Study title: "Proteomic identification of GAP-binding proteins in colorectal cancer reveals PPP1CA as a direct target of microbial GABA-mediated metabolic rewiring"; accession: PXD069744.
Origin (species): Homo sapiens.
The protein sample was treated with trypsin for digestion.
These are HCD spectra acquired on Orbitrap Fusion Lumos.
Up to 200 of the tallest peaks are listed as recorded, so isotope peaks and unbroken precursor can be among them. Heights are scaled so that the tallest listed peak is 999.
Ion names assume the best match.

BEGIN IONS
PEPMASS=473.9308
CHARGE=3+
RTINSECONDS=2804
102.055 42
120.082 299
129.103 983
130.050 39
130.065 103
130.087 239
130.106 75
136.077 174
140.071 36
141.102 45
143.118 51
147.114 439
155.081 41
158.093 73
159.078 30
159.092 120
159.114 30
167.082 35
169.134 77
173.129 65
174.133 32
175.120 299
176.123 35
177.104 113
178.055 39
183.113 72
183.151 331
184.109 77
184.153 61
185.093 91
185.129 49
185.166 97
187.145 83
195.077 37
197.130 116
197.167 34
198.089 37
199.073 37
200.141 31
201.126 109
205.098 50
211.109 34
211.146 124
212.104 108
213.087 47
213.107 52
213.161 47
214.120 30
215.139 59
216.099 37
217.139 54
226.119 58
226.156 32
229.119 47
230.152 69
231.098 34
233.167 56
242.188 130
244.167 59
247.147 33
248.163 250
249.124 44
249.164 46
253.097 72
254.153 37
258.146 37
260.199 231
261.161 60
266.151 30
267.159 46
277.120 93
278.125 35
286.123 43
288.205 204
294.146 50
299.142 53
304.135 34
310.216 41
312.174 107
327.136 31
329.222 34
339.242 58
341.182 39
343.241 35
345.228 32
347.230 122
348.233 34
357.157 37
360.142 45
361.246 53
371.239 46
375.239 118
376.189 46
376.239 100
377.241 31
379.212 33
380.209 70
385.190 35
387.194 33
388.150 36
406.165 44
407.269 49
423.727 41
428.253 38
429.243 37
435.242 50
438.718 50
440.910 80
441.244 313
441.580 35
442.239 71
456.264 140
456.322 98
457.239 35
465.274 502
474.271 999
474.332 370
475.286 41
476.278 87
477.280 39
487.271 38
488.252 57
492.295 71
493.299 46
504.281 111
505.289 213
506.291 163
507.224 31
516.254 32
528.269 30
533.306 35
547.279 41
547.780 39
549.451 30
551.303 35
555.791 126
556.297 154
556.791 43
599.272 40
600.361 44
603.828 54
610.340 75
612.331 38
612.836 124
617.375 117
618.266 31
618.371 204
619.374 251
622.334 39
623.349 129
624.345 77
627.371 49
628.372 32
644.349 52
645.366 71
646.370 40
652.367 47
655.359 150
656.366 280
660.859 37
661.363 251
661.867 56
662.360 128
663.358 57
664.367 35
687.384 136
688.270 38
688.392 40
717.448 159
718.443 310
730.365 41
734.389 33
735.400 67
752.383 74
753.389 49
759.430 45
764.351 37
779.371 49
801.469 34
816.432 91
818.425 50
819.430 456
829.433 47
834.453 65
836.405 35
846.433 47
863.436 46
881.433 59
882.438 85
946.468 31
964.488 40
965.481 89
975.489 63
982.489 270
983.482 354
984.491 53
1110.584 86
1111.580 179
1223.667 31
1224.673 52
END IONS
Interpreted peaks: 102.055 is imm E; 120.082 is imm F; 129.103 is y1-18; 130.087 is y1-17; 147.114 is y1; 169.134 is a2; 197.130 is b2; 211.146 is b4-17^2; 230.152 is y2-18; 248.163 is y2; 249.164 is y2+i; 310.216 is b3; 312.174 is y5^2; 329.222 is y3-18; 339.242 is internal-PLK; 347.230 is y3; 348.233 is y3+i; 360.142 is internal-TEE; 376.189 is internal-FEV; 406.165 is internal-EEF; 440.910 is y11^3; 476.278 is y4; 477.280 is y4+i; 528.269 is b9-18^2; 547.279 is y9-17^2; 547.780 is y9-17^2+i; 555.791 is y9^2; 556.297 is y9^2+i; 603.828 is y10-17^2; 612.331 is y10^2; 623.349 is y5; 660.859 is y11^2; 734.389 is y6-18; 752.383 is y6; 753.389 is y6+i; 863.436 is y7-18; 881.433 is y7; 964.488 is y8-18; 982.489 is y8; 1110.584 is y9; 1223.667 is y10
Candidate: VPLKTEEFEVTK (prob. 99%)
Modifications: none
Calculated monoisotopic mass: 1418.7657 Da
Bonds covered: 11 of 11
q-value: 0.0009
Species: Homo sapiens
Measured neutral mass: 1418.771 Da
Termini: one end was not made by the enzyme